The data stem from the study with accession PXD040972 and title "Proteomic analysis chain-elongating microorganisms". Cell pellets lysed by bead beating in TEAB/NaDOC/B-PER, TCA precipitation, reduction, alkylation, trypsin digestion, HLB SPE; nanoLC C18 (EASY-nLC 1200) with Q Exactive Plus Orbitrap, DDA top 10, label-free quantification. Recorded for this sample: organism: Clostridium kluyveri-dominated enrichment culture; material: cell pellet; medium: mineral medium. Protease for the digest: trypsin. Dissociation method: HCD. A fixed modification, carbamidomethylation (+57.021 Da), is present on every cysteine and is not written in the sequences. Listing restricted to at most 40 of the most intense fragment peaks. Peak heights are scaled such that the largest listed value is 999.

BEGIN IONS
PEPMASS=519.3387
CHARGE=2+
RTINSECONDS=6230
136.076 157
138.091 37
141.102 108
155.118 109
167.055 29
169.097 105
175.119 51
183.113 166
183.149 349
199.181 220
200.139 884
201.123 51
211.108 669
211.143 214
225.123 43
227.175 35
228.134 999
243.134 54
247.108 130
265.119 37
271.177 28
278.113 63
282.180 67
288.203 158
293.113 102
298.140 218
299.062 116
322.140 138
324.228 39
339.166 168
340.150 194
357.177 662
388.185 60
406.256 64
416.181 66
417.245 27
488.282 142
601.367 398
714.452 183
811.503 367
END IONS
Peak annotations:
m/z 175.12: y1 +R
m/z 288.20: y2 +L
m/z 417.25: y3 +E
m/z 488.28: y4 +A
m/z 601.37: y5 +L
m/z 714.45: y6 +L
m/z 811.50: y7 +P
m/z 406.26: y7++
m/z 227.18: b2 +II
m/z 324.23: b3 +P
m/z 271.18: y2-NH3
m/z 199.18: a2
Plausible peptides:
1) IIPLLAELR, firm, 99%
Calculated mass: 1036.6645 Da | Error: -1.6 ppm | Cleavages seen: 7 of 8 | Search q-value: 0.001 | Observed mass: 1036.663 Da